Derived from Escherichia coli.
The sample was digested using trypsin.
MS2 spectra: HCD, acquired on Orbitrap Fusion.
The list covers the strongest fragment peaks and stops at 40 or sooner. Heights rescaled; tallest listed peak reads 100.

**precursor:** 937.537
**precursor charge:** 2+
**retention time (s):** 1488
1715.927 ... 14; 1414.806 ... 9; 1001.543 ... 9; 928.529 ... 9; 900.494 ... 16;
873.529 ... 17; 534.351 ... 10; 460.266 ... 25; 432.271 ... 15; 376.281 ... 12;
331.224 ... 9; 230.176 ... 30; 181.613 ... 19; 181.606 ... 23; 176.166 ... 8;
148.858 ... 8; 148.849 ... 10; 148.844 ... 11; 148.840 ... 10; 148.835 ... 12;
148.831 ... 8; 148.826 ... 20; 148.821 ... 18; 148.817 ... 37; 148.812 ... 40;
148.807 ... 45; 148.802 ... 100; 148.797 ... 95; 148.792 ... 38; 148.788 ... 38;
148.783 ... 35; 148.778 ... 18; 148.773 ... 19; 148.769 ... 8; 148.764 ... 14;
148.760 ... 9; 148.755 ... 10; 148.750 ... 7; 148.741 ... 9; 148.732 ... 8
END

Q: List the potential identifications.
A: [TMT6plex]-TEPLTETPELSAK[TMT6plex]
Estimated probability: 0.99

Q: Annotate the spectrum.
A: 376.28: y(1), 534.35: y(3), 873.53: y(6), 1414.81: y(11), 331.22: b(1), 460.27: b(2), 900.49: b(6), 1001.54: b(7), 432.27: a(2), 928.53: p-H2O^2

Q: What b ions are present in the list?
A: b1, b2, b6 and b7.

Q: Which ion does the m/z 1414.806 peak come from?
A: The identity of the m/z 1414.806 peak is y(11): the last 11 residues (PLTETPELSAK), charge 1+.